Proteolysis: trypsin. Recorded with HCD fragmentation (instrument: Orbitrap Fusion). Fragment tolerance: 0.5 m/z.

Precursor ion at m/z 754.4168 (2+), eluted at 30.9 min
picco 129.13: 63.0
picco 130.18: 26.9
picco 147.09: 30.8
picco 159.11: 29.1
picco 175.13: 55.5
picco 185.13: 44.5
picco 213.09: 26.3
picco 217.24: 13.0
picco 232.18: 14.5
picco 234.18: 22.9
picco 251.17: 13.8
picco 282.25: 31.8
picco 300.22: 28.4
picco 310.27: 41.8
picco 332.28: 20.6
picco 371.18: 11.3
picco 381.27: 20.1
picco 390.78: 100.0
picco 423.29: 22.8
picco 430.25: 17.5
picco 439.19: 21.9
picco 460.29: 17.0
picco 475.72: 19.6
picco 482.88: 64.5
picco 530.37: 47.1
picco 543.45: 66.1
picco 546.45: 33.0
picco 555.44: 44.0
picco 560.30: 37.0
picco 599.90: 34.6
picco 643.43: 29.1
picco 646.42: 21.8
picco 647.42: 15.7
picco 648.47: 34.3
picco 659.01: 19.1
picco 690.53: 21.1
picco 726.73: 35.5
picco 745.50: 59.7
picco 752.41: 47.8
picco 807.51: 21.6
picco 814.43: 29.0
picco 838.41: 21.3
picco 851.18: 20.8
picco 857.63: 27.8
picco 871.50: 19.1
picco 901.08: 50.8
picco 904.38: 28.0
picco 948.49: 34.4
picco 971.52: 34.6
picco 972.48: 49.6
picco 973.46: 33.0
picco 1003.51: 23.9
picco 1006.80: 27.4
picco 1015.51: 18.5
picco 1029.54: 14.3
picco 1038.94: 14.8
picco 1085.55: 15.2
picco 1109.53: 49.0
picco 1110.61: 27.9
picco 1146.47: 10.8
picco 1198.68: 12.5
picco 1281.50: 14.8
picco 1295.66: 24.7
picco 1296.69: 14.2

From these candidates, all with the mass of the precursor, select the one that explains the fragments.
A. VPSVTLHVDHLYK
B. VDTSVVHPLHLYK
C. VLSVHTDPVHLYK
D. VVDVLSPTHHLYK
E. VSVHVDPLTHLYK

Select C (VLSVHTDPVHLYK). Series b and y, matched ions: 9 for A, 11 for B, 19 for C, 9 for D and 10 for E.

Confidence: confident, 99%
Marked peaks:
- 129.13: y1-H2O
- 147.09: y1
- 185.13: a2
- 213.09: b2
- 282.25: b3-H2O
- 300.22: b3
- 310.27: y2
- 371.18: a4
- 381.27: b4-H2O
- 423.29: y3
- 543.45: b10 2+
- 555.44: y9 2+
- 560.30: y4
- 599.90: b11 2+
- 648.47: y11 2+
- 745.50: prec-H2O 2+
- 752.41: b7
- 871.50: y7
- 948.49: b9
- 972.48: y8
- 973.46: y8 M+1
- 1085.55: b10
- 1109.53: y9
- 1110.61: y9 M+1
- 1198.68: b11
- 1295.66: y11
- 1296.69: y11 M+1